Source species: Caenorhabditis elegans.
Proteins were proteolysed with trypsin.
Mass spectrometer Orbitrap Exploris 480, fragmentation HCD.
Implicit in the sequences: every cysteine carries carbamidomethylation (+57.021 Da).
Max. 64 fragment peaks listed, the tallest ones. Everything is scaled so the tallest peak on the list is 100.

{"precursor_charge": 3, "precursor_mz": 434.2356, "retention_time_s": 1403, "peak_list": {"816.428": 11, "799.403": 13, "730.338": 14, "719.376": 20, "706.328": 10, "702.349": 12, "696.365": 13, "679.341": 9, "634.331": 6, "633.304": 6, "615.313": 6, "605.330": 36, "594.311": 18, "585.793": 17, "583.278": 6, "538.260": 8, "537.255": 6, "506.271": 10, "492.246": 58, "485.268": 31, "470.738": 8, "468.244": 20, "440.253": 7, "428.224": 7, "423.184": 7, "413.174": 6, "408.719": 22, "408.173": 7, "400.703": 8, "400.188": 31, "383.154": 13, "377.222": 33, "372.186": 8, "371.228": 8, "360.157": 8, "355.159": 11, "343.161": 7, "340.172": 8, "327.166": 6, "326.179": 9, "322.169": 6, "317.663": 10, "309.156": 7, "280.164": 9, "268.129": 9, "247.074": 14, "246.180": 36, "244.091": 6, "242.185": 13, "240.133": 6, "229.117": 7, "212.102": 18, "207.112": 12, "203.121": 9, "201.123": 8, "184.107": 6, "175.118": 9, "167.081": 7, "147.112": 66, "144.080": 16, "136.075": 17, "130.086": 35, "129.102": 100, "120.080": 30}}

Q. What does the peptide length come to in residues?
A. The peptide has 11 residues.

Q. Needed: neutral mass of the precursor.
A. 1299.685 Da, which is the difference m/z − 1.00728 multiplied by 3.

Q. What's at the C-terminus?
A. Lysine, symbol K.

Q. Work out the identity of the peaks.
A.
147.112 y(1)
246.180 y(2)
377.222 y(3)
492.246 y(4)
605.330 y(5)
719.376 y(6)
816.428 y(7)
408.719 y(7)^2+
594.311 y(10)^2+
242.185 b(2)
371.228 b(3)
485.268 b(4)
696.365 b(6)
129.102 y(1)-H2O
130.086 y(1)-NH3
702.349 y(6)-NH3
799.403 y(7)-NH3
585.793 y(10)-NH3^2+
468.244 b(4)-NH3
679.341 b(6)-NH3
340.172 b(6)-NH3^2+
184.107 internal-NP-CO
201.123 internal-ID-CO
212.102 internal-NP
229.117 internal-ID
244.091 internal-EN
247.074 internal-DM
343.161 internal-NID
360.157 internal-IDM
372.186 internal-KEN

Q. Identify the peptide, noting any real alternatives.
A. IKENPNIDMVK
Confidence: secure

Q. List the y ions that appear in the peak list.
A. y1, y2, y3, y4, y5, y6, y7 and y10.